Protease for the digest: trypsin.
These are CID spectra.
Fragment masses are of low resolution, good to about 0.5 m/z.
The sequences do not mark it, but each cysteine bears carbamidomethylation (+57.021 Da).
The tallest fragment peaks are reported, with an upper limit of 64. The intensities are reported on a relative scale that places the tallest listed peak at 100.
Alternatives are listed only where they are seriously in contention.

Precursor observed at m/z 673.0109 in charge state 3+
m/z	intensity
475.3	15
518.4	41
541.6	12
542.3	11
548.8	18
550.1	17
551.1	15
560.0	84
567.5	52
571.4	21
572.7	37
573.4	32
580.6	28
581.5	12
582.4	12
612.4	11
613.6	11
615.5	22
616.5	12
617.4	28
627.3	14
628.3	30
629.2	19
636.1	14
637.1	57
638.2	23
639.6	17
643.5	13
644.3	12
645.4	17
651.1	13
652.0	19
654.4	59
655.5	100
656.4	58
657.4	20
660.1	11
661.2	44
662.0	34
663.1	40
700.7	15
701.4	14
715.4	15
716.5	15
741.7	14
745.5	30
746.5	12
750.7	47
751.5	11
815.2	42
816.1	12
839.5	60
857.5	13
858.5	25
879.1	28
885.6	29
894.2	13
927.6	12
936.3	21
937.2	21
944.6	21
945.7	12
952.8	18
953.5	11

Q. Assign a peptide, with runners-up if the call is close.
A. TEDKLQAASSQLQVEQNK (99%)

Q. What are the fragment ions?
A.
518.4,y4
580.6,b11++
617.4,y5
637.1,b12++
652.0,y12++
715.4,b6
745.5,y6
746.5,y6 M+1
750.7,b14++
815.2,b15++
839.5,b8-H2O
857.5,b8
858.5,y7
879.1,b16++
894.2,y16++
936.3,b17++
944.6,b9
945.7,b9 M+1

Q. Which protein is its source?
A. Filamin A-interacting protein 1-like (FILIP1L, Q4L180), residues 514 to 531.